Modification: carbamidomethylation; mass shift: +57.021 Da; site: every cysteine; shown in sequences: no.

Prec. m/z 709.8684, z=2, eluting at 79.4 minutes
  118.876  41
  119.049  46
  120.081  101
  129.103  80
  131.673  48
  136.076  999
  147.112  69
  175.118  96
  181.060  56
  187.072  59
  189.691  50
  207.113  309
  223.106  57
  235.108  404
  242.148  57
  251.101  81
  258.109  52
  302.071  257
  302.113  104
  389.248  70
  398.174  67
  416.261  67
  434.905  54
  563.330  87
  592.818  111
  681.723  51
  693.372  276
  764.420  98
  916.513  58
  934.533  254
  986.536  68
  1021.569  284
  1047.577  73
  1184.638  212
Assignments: 147.112 is y1 | 389.248 is y3 | 764.420 is y6 | 934.533 is y8 | 1021.569 is y9 | 1184.638 is y10 | 592.818 is y10 2+ | 235.108 is b2 | 398.174 is b3 | 129.103 is y1-H2O | 916.513 is y8-H2O | 207.113 is a2 | 223.106 is YS-CO internal | 251.101 is YS internal | 120.081 is Imm-F | 136.076 is Imm-Y
Proposed peptide: YAYSGLFDLNKK (confidence 0.99)
Modified residues: none | Chemical formula: C67H99N15O19 | Calculated mass: 1417.7242 Da | Error: -1.4 ppm | Share of listed intensity explained: 68% | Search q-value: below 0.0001 | From protein: UvrABC system protein A (BSQ49_05845, A0A3S6QPB0) | Residues: 181-192 | Residues the ladder does not order: Y1-A2, G5-L6, F7-L9, N10-K11

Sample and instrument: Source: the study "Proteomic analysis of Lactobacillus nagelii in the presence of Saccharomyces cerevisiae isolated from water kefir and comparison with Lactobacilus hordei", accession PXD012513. Label-free proteomics of water kefir lactic acid bacteria (Lactobacillus nagelii and Lactobacillus hordei) grown alone or in co-culture with Saccharomyces cerevisiae, to predict metabolic exchange between bacteria and yeast. Cultures were grown in water kefir medium for 10 h in triplicate; this dataset holds a single-culture L. hordei run. Sample conditions: organism: Liquorilactobacillus hordei; strain: TMW 1.1822; material: whole culture cells; treatment: none (single culture); time: 10 hour; medium: water kefir medium. Protease: trypsin. Mass spectrometer Q Exactive HF, fragmentation HCD.